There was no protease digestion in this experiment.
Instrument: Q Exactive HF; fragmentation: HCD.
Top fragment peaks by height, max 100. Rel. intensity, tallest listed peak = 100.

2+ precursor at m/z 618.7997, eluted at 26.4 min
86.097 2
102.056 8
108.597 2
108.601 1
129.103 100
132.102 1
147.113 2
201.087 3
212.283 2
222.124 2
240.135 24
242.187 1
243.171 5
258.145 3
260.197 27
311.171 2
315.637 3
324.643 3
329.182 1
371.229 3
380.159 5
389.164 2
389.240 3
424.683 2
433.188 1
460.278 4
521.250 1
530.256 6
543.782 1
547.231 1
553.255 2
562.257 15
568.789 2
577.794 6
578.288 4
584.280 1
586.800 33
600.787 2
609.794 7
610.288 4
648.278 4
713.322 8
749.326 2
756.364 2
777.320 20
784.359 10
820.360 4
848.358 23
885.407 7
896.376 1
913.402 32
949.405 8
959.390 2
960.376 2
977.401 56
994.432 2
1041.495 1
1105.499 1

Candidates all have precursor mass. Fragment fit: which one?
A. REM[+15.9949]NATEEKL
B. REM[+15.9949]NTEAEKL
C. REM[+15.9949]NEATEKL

B; REM[+15.9949]NTEAEKL.

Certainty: 99%
Ions assigned:
86.097	imm L/I
102.056	imm E
132.102	y1
242.187	y2-H2O
243.171	y2-NH3
260.197	y2
311.171	int AEK-H2O
315.637	b5-H2O++
324.643	b5++
329.182	int AEK
371.229	y3-H2O
380.159	b6-H2O++
389.164	b6++
389.240	y3
424.683	b7++
433.188	b3
460.278	y4
547.231	b4
553.255	b9++
584.280	b5-CH4SO
586.800	precursor-CH4SO++
609.794	precursor-H2O++
610.288	precursor-NH3++
648.278	b5
713.322	b6-CH4SO
749.326	a6
777.320	b6
784.359	b7-CH4SO
820.360	a7
848.358	b7
913.402	b8-CH4SO
949.405	a8
959.390	b8-H2O
960.376	b8-NH3
977.401	b8
1041.495	b9-CH4SO
1105.499	b9